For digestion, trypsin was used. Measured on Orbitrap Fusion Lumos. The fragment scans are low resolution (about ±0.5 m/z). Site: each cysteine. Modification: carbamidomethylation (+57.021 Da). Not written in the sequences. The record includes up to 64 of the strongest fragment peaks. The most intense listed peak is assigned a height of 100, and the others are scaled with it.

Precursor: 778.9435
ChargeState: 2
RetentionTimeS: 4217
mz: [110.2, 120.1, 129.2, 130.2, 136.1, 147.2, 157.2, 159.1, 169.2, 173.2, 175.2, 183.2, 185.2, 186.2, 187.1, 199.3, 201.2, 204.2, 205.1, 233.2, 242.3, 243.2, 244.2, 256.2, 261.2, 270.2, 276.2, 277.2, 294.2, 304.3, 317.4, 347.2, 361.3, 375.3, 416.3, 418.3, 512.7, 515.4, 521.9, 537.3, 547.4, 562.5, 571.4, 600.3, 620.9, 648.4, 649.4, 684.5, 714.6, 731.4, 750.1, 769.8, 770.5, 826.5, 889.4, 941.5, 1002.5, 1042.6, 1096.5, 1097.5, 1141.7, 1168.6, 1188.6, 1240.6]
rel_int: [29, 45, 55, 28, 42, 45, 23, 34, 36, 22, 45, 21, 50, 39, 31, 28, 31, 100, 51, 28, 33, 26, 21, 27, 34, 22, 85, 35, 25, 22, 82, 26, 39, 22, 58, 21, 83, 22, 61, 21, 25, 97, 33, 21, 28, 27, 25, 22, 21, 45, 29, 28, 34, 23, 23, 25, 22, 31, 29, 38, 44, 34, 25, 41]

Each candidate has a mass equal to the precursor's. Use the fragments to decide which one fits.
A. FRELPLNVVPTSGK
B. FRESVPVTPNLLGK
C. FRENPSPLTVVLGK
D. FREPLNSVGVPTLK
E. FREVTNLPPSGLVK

C, that is, FRENPSPLTVVLGK.

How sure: confident
Fragment matches: 129.2 is y1-18, 147.2 is y1, 204.2 is y2, 276.2 is a2, 304.3 is b2, 317.4 is y3, 416.3 is y4, 515.4 is y5, 521.9 is b9^2, 547.4 is b4, 571.4 is b10^2, 620.9 is b11^2, 731.4 is b6, 769.8 is precursor-18^2, 826.5 is y8, 941.5 is b8, 1042.6 is b9, 1141.7 is b10, 1240.6 is b11